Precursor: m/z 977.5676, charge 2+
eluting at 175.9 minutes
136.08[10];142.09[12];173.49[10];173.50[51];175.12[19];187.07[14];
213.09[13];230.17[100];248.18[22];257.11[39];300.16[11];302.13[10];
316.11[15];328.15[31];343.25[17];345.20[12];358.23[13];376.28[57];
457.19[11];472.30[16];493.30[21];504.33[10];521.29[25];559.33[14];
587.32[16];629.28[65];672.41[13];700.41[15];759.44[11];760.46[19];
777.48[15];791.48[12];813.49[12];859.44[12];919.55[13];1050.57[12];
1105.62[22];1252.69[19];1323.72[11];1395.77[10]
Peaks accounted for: y1 +K(tmt) = 376.28, y2 +Q = 504.33, y5 +SSL = 791.48, b1 +(tmt)-L = 343.25, b2 +E = 472.30, b3 +S = 559.33, b4 +L = 672.41, b5 +S = 759.44, b7 +YQ = 1050.57, Imm-Y = 136.08, whole tag = 230.17
What it could be:
- (tmt)-LESLSYQLSSLQK(tmt) [almost certain, 99%]
Modifications: a TMT 6/10/11-plex tag on the N-terminus and a TMT 6/10/11-plex tag on K13
Precursor error: +0.9 ppm
Explained intensity: 33%
Bonds covered: 9 of 12
Measured neutral mass: 1953.121 Da
Order taken from the database: Y6-Q7, S9-L11

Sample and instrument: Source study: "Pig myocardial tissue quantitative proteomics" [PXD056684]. Source organism: Sus scrofa domesticus. The sample: strain: Large White; material: myocardial tissue. Peptides were generated by digestion with trypsin. The instrument was Orbitrap Fusion, and the fragmentation method was HCD.